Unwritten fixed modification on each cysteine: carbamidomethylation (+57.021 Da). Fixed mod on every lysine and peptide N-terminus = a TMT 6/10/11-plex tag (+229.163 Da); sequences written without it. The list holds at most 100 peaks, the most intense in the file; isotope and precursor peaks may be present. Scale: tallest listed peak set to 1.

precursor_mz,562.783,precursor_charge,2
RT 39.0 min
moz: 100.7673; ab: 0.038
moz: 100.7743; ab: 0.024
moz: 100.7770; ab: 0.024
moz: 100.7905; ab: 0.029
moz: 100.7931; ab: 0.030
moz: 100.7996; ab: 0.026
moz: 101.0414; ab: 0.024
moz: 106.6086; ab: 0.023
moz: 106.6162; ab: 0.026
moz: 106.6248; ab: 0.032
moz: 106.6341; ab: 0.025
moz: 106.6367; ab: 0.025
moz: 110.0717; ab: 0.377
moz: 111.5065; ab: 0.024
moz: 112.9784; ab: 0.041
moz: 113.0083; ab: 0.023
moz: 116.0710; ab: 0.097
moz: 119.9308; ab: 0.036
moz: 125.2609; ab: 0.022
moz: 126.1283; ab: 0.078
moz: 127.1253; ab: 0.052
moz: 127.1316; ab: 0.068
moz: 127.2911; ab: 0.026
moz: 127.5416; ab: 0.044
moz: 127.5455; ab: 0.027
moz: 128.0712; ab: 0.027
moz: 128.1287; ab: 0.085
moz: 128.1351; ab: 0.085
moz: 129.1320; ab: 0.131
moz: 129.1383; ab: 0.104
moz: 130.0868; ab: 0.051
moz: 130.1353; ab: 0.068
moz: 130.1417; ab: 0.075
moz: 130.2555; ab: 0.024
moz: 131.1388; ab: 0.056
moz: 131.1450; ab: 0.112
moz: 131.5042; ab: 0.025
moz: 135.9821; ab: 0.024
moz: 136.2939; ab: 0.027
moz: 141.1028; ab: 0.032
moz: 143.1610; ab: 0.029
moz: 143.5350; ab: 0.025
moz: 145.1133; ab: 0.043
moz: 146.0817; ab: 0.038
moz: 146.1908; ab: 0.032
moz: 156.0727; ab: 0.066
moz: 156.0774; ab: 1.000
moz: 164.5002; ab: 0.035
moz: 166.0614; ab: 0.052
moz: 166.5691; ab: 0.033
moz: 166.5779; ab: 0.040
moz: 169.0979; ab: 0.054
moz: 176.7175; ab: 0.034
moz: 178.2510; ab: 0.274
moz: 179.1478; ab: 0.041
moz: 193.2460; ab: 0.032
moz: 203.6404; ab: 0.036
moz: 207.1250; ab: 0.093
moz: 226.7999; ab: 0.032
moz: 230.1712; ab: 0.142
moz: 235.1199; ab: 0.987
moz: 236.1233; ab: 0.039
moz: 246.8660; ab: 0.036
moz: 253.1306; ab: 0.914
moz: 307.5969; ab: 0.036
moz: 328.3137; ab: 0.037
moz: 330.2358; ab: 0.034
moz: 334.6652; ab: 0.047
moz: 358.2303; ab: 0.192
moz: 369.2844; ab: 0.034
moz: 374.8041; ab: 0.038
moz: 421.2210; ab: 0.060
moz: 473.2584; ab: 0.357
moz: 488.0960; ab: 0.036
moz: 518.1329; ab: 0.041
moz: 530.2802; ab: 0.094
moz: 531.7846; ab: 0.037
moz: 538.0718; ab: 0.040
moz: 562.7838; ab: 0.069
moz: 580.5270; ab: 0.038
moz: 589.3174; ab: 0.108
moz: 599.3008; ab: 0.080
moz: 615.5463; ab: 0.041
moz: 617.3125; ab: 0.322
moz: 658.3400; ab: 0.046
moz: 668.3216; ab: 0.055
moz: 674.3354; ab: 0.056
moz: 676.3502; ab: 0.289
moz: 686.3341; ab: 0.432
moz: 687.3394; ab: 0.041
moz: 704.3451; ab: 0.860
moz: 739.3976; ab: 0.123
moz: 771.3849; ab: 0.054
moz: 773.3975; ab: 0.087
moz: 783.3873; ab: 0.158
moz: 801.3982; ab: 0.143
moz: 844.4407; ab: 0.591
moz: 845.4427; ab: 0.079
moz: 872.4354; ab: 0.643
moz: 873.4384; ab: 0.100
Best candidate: QDGSSPAPH
How sure: 0.99
PTMs: only the fixed ones | Theoretical neutral mass: 1123.5461 Da | Share of listed intensity explained: 78% | Backbone bonds with an ion: 8 of 8 | Protein: Carboxymuconolactone decarboxylase (Dhaf_3400, B8FPI6) | Residues: 79-87 | Order not fixed by the main ion series: none
What each peak is: y1 156.0774 | y2 253.1306 | y4 421.2210 | b1 358.2303 | b2 473.2584 | b3 530.2802 | b4 617.3125 | b5 704.3451 | b6 801.3982 | b7 872.4354 | y2-H2O 235.1199 | b4-H2O 599.3008 | b5-H2O 686.3341 | b6-H2O 783.3873 | a1 330.2358 | a4 589.3174 | a5 676.3502 | a6 773.3975 | a7 844.4407 | prec²⁺ 562.7838 | internal PA-CO 141.1028 | internal PA 169.0979 | imm(H) 110.0717 | tag ion 230.1712 | reporter 126.1283 | reporter 127.1253 | reporter 127.1316 | reporter 128.1287 | reporter 128.1351 | reporter 129.1320 | reporter 129.1383 | reporter 130.1353 | reporter 130.1417 | reporter 131.1388 | reporter 131.1450 | y2-H2O M+1 236.1233 | b5-H2O M+1 687.3394 | a7 M+1 845.4427 | b7 M+1 873.4384

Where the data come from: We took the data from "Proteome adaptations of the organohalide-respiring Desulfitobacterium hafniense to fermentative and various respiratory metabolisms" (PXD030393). Sample origin: Desulfitobacterium hafniense DCB-2. Conditions of this sample: strain: DCB-2; material: cells; extract: OFF-Gel peptide fraction; fraction: 04. The sample was digested using trypsin. The peptide ions were fragmented by HCD; the mass spectrometer was Orbitrap Fusion Lumos.